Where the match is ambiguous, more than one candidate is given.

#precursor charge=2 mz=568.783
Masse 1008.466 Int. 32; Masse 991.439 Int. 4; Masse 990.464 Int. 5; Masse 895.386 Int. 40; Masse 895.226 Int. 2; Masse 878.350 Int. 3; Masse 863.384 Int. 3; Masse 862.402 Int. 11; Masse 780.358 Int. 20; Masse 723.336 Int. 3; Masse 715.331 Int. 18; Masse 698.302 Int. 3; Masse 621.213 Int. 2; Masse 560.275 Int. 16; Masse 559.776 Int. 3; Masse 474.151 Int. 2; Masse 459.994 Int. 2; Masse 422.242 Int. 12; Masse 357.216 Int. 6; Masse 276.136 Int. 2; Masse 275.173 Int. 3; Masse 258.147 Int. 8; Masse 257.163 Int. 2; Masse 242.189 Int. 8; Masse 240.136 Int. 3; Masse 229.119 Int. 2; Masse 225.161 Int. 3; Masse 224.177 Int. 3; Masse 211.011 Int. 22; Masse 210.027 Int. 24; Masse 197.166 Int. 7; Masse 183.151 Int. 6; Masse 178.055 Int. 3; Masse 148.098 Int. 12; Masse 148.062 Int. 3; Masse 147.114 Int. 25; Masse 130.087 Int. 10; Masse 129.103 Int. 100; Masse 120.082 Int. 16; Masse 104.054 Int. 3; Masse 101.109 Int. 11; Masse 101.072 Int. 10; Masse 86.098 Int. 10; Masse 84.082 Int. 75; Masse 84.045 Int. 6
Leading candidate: KLDGGEDFQK [99%]
Elemental formula: C49H77N13O18; Calculated mass: 1135.5510 Da; Matched intensity: 82%; Neutral mass: 1135.551 Da
Matched peaks:
imm E-H2O	84.045
imm K-NH3	84.082
imm L/I	86.098
imm Q	101.072
a1	101.109
imm F	120.082
y1-H2O	129.103
y1-NH3	130.087
y1	147.114
b2-H2O	224.177
b2-NH3	225.161
int(LD)	229.119
b2	242.189
y2-H2O	257.163
y2-NH3	258.147
y2	275.173
int(FQ)	276.136
b3	357.216
y3	422.242
parent-NH3++	560.275
b7-NH3	698.302
b7	715.331
y6	723.336
y7	780.358
b8	862.402
y8	895.386
b9	990.464
y9-NH3	991.439
y9	1008.466

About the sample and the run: Enzyme: trypsin. Tandem mass spectra were obtained on Q Exactive.